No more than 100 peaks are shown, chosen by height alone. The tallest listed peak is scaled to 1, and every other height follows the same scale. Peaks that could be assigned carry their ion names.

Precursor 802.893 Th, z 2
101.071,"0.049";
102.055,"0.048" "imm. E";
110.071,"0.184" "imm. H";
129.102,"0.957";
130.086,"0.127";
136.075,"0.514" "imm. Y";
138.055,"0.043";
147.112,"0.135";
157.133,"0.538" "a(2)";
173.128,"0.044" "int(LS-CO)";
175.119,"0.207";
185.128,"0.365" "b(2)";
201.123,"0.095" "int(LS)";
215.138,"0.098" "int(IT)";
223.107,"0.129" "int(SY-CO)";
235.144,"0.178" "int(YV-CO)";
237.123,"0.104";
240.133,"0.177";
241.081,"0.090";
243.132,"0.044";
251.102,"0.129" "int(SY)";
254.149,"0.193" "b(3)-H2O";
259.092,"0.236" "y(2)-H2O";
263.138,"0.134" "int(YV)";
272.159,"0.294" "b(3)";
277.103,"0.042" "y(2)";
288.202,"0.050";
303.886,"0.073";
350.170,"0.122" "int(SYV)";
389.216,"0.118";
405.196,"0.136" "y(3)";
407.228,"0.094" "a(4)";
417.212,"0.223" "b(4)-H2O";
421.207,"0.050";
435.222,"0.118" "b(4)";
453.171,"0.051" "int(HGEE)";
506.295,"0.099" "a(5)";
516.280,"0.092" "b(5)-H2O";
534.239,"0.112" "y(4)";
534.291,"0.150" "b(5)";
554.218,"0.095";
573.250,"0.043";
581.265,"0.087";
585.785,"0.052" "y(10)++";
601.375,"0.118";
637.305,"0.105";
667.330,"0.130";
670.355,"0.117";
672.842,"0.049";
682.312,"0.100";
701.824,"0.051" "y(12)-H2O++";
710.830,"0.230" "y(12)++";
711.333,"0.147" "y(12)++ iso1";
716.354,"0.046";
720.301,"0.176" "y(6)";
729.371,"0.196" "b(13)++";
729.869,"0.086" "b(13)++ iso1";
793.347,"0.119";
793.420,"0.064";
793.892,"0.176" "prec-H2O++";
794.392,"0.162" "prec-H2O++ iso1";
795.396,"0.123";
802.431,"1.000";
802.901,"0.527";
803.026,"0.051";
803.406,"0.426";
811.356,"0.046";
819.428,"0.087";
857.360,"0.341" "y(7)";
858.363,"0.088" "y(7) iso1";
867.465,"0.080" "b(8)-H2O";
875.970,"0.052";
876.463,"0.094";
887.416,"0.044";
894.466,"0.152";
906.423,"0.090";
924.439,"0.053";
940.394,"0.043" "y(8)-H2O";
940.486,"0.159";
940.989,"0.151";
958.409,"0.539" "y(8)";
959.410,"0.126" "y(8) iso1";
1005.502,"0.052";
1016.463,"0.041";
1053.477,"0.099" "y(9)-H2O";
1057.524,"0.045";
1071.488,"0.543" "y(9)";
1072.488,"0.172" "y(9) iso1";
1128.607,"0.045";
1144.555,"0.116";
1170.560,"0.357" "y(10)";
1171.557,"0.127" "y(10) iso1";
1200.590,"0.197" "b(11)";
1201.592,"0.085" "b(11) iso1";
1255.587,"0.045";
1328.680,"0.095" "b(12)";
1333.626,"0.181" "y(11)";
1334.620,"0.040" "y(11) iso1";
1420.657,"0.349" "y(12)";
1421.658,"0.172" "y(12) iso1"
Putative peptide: ALSYVITHGEEKEE
Confidence: 99%
PTMs: none; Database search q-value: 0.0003; Source protein: Myosin light chain 5 (MYL5, Q02045); Taxon: Homo sapiens

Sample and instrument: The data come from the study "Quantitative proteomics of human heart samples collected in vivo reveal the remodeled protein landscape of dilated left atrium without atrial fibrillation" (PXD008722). The biological material was derived from Homo sapiens. Conditions of this sample: material: right atrium biopsy; clinical group: mitral valve regurgitation; fraction: 12. Digestion enzyme: trypsin. Fragmentation by HCD; spectra measured on Q Exactive.